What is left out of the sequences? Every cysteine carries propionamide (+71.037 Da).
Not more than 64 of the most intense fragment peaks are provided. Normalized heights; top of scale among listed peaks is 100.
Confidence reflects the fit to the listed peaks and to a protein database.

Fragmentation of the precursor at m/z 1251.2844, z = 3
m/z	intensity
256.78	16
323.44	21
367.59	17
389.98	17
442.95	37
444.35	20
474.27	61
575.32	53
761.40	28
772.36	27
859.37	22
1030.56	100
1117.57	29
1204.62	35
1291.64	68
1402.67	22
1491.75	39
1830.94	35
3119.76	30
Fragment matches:
m/z 474.27: y4
m/z 575.32: y5 +T
m/z 761.40: y7 +SV
m/z 1030.56: y10 +PTA
m/z 1117.57: y11 +S
m/z 1204.62: y12 +S
m/z 1291.64: y13 +S
m/z 1491.75: y15 +SL
m/z 772.36: b8
m/z 859.37: b9 +S
Interpretation: DISAQEGASPASLM(ox)AMGTTSPQLSLSSSPTASVTPTTR
Match confidence: 50%
Other possibilities: DISAQEGASPASLMAM(ox)GTTSPQLSLSSSPTASVTPTTR (40%)
The fragments leave the site open.
Protein: Cytospin-A (SPECC1L, Q69YQ0)
Position in protein: 954-991
Organism: Homo sapiens

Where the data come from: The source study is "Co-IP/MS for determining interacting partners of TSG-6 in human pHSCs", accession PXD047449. The sample originates from Homo sapiens. Sample details: material: primary hepatic stellate cells; treatment: recombinant His-tagged TSG-6; time: 2 h; extract: anti-His tag co-immunoprecipitation. Enzymatic digestion was performed using trypsin. Instrument: Orbitrap Fusion (fragmentation by HCD).